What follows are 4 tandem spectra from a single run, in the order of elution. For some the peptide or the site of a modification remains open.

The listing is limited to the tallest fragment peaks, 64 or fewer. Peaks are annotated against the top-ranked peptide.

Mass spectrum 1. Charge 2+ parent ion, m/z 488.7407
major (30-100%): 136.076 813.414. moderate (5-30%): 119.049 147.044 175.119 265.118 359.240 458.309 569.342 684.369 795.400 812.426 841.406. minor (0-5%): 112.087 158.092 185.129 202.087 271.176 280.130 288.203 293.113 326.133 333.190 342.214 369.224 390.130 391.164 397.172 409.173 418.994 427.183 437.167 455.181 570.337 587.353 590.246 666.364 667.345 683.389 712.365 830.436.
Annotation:
imm(R-NH3) 112.087
imm(Y) 136.076
y1-NH3 158.092
y1 175.119
internal-AL 185.129
a2 265.118
y2-NH3 271.176
y2 288.203
b2 293.113
internal-N(-nh3)EV 326.133
y3-NH3 342.214
y3 359.240
b3 390.130
internal-N(-nh3)EVA 397.172
internal-EN(-nh3)EV 455.181
y4 458.309
y5-H2O 569.342
y5 587.353
y6-H2O 666.364
y6-NH3 667.345
y6 684.369
y7-H2O 795.400
y7 813.414
Proposed peptides:
1) YEN(-nh3)EVALR, 75%
2) another sequence or form, 25%

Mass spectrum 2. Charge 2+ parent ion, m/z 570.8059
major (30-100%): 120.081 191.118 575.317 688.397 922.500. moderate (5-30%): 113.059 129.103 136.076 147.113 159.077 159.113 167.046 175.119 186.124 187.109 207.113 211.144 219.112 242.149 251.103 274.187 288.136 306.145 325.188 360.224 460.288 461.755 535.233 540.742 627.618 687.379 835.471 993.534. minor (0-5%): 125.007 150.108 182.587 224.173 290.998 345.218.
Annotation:
imm(F) 120.081
internal-AS 159.077
y1 175.119
a2 191.118
b2 219.112
y2 274.187
b3-H2O 288.136
b3 306.145
y3 460.288
y7(2+) 461.755
y4 575.317
y5 688.397
y6 835.471
y7 922.500
y8 993.534
Proposed peptides:
1) FASFIDK(cm)VR, 75%
2) another sequence or form, 25%

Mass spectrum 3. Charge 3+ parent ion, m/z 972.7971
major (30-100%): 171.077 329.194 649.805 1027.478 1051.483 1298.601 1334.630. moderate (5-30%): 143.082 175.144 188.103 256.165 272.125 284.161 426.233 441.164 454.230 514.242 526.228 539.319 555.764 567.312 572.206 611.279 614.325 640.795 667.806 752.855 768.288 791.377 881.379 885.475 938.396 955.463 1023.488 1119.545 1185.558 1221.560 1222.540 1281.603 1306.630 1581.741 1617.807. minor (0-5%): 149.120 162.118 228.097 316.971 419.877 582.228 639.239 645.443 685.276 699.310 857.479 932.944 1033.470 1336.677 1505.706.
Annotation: no ion series assigned
Proposed peptides: no peptide assigned

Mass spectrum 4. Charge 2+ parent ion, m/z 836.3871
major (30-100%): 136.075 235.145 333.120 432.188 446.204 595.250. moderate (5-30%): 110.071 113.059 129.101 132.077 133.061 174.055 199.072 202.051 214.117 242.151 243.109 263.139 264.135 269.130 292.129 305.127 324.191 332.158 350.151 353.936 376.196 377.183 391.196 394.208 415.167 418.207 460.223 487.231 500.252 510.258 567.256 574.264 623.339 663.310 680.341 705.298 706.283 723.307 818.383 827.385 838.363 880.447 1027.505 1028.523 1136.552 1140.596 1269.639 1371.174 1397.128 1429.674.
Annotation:
imm(Y) 136.075
b2 243.109
y2 324.191
y6(2+) 376.196
y4 510.258
y5 623.339
p-H2O(2+) 827.385
y7 880.447
y8 1027.505
y9 1140.596
y10 1269.639
y11 1429.674
Proposed peptides:
1) QNC(cam)ELFEQLGEYK(me), 35%
2) QNC(cam)ELFEQLGE(me)YK, 35%
3) another sequence or form, 30%

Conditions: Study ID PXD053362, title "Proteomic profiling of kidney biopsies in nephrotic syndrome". Origin (species): Homo sapiens. The proteins were cleaved with trypsin. The spectra come from Orbitrap Exploris 480, and fragmentation was by HCD.